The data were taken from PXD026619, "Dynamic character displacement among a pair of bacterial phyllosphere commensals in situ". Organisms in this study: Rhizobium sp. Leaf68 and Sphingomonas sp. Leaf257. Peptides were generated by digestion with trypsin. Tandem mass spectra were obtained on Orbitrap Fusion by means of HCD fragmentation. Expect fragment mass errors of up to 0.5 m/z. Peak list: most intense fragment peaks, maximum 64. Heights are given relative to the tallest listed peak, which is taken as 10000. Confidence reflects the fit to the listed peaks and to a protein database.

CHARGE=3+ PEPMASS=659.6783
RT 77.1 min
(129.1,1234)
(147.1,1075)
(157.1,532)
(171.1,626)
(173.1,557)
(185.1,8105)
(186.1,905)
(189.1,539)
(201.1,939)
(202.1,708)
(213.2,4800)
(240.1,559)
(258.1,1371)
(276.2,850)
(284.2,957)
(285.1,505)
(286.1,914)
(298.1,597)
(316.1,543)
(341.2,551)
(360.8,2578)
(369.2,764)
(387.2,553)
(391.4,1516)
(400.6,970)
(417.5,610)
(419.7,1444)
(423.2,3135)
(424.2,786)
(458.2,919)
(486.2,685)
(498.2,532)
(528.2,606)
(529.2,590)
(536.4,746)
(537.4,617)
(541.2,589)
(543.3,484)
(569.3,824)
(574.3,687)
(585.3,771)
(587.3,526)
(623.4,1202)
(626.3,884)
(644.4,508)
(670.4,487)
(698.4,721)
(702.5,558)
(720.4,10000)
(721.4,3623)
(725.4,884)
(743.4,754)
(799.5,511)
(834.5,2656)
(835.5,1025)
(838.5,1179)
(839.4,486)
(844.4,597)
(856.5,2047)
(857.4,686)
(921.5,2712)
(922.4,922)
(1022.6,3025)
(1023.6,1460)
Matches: {"LVAEDGLTGVTSNPSIFEK": "99%"}
PTMs: none | Molecular formula: C87H141N21O31 | Monoisotopic mass: 1976.0102 Da | Precursor mass error: +1.4 ppm | Bonds covered: 16 of 18 | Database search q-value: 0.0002 | From protein: Transaldolase (tal, A0ABU5LTT1) | Precursor neutral mass: 1976.013 Da | Residues whose order the peaks leave open: L1-V2, E4-D5
Fragment matches:
129.1,y1-H2O+
147.1,y1+
185.1,a2+
213.2,b2+
258.1,y2-H2O+
276.2,y2+
284.2,b3+
360.8,y6++
419.7,b9-H2O++
423.2,y3+
424.2,y3+ 13C
528.2,b5+
536.4,y4+
585.3,b6+
623.4,y5+
670.4,a7+
698.4,b7+
702.5,y6-H2O+
720.4,y6+
725.4,y14++
799.5,b8+
834.5,y7+
835.5,y7+ 13C
856.5,b9+
857.4,b9+ 13C
921.5,y8+
922.4,y8+ 13C
1022.6,y9+
1023.6,y9+ 13C